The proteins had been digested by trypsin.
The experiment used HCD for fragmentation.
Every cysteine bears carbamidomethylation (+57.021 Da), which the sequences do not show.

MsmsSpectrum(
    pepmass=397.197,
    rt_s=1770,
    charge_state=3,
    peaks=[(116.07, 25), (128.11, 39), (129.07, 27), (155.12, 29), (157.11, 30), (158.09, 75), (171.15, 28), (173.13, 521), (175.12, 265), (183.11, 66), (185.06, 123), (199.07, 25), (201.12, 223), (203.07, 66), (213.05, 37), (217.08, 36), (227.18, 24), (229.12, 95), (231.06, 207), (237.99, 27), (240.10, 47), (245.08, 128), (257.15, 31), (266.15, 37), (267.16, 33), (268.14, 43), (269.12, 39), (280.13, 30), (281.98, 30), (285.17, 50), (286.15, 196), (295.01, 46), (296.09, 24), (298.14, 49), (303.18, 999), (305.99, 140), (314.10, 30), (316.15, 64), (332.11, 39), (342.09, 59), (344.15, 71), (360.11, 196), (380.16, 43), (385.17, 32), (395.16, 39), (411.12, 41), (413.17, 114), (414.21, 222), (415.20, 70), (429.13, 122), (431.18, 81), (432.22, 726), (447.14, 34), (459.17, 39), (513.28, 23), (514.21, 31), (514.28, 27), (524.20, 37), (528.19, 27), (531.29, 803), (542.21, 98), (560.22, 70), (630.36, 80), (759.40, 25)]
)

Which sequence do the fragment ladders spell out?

Since the precursor at m/z 397.197 has charge 3+, its neutral mass is 1188.569 Da.

y ions in order from the C-terminus, measured from water plus a proton (19.018):
y1 175.12: +156.10 = R
y2 303.18: +128.06 = Q
y3 432.22: +129.04 = E
y4 531.29: +99.07 = V
y5 630.36: +99.07 = V
y6 759.40: +129.04 = E
Spacing between the final y ion and MH+: 430.18 = a gap of unknown composition

b ions in order from the N-terminus, measured from a proton (1.007):
b2 201.12: +200.11 = a mass that would fit L/I + S, or T + V
b3 316.15: +115.03 = D
b4 431.18: +115.03 = D
b5 560.22: +129.04 = E

Result: [gap 200.11]DDEVVEQR, incomplete where a mass is shown.

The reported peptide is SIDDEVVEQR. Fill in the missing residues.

200.11: SI, 200.116 by calculation
Whole peptide: calculated 1188.562 Da, measured 1188.569.

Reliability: 99%
Annotation:
157.11: y1-H2O
158.09: y1-NH3
173.13: a2
175.12: y1
183.11: b2-H2O
201.12: b2
203.07: int(DD-CO)
217.08: int(DE-CO)
229.12: int(ID)
231.06: int(DD)
245.08: int(DE)
266.15: y4++
285.17: y2-H2O
286.15: y2-NH3
298.14: b3-H2O
303.18: y2
316.15: b3
342.09: int(DDE-H2O)
344.15: int(IDD)
360.11: int(DDE)
413.17: b4-H2O
414.21: y3-H2O
431.18: b4
432.22: y3
459.17: int(DDEV)
513.28: y4-H2O
531.29: y4
542.21: b5-H2O
560.22: b5
630.36: y5
759.40: y6